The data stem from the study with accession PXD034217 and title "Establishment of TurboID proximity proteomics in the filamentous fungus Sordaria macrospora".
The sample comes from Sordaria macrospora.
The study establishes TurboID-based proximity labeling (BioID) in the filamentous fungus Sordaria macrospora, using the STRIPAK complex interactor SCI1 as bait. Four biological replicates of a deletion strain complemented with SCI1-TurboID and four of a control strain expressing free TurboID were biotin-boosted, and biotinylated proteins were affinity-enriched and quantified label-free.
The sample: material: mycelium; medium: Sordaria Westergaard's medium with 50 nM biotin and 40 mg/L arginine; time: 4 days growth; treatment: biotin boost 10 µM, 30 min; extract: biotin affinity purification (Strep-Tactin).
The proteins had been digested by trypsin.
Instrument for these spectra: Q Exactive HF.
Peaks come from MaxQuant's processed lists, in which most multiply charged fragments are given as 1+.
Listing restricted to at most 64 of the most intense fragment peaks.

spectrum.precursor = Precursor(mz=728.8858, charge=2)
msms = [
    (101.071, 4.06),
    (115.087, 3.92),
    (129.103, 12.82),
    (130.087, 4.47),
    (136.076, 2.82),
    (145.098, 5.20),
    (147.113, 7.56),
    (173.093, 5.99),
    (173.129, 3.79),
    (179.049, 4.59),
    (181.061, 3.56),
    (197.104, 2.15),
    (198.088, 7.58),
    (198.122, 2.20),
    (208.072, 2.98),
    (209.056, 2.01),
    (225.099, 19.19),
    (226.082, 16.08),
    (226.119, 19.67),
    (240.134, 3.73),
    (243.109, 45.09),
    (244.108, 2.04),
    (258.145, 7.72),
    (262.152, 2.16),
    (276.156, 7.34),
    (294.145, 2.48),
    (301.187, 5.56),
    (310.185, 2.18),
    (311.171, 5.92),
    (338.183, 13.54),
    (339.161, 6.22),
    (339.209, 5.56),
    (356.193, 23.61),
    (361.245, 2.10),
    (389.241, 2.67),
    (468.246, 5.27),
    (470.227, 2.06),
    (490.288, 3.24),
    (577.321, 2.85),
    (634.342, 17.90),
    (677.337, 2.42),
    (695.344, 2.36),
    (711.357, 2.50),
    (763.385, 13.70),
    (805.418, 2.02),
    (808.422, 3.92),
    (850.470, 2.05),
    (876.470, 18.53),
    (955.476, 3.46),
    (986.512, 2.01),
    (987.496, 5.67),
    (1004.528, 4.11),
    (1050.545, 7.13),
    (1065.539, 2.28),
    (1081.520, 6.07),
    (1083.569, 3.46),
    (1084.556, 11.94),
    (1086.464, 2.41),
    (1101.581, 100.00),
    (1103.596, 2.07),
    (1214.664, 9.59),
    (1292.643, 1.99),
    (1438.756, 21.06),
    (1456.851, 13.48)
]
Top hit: QNLPQLEGSTIEK - 0.99
Modified residues: none; Explained intensity: 71%; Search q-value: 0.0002
Marked peaks:
  101.071 a1
  129.103 y1-H2O
  130.087 y1-NH3
  147.113 y1
  198.122 internal PQ-CO
  225.099 b2-H2O
  226.082 b2-NH3
  226.119 internal PQ
  243.109 b2
  258.145 y2-H2O
  276.156 y2
  338.183 b3-H2O
  356.193 b3
  389.241 y3
  468.246 internal PQLE
  490.288 y4
  577.321 y5
  634.342 y6
  763.385 y7
  805.418 b7-H2O
  876.470 y8
  986.512 y9-H2O
  987.496 y9-NH3
  1004.528 y9
  1083.569 y10-H2O
  1084.556 y10-NH3
  1101.581 y10
  1214.664 y11
  1292.643 b12-H2O